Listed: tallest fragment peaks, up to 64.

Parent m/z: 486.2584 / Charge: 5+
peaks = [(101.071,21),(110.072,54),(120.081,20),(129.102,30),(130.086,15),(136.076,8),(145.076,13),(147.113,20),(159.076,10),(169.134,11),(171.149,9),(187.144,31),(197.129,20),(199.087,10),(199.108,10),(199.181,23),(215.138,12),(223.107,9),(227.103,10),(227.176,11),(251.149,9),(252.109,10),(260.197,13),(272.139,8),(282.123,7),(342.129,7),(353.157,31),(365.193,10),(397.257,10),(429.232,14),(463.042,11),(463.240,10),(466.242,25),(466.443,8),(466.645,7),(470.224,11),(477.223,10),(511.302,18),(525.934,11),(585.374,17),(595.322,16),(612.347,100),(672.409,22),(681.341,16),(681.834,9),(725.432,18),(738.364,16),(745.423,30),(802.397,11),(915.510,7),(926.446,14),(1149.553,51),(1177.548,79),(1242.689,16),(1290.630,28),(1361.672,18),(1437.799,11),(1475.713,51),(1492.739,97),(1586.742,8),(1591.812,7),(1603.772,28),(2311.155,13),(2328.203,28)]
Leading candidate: VPEDKIEVDNHIANQITNHIK, probability 90%
PTMs: none; Calculated mass: 2426.2554 Da; Error: +0.1 ppm; Matched intensity: 38%; Backbone bonds with an ion: 8 of 20; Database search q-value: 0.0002; Protein match: Uncharacterized protein YqaP (yqaP, P45913); Location: 69-89; Protein's organism: Bacillus subtilis; Neutral mass: 2426.256 Da; Order taken from the database: E3-Q15
Explained peaks: 147.11 [y_1] | 260.20 [y_2] | 397.26 [y_3] | 511.30 [y_4] | 612.35 [y_5] | 725.43 [y_6] | 2328.20 [y_20] | 466.44 [y_20^5] | 197.13 [b_2] | 129.10 [y_1-H2O] | 130.09 [y_1-NH3] | 595.32 [y_5-NH3] | 2311.16 [y_20-NH3] | 169.13 [a_2] | 342.13 [int PED] | 353.16 [int TNH] | 365.19 [int NHI] | 466.24 [int ITNH] | 470.22 [int PEDK] | 101.07 [imm Q] | 110.07 [imm H] | 466.65 [y_20^5 M+1]

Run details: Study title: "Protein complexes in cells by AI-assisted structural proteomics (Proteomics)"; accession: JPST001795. The sample was obtained from Bacillus subtilis subsp. subtilis str. 168. Sample details: strain: 168. The proteins were cleaved with trypsin. Measured on Q Exactive.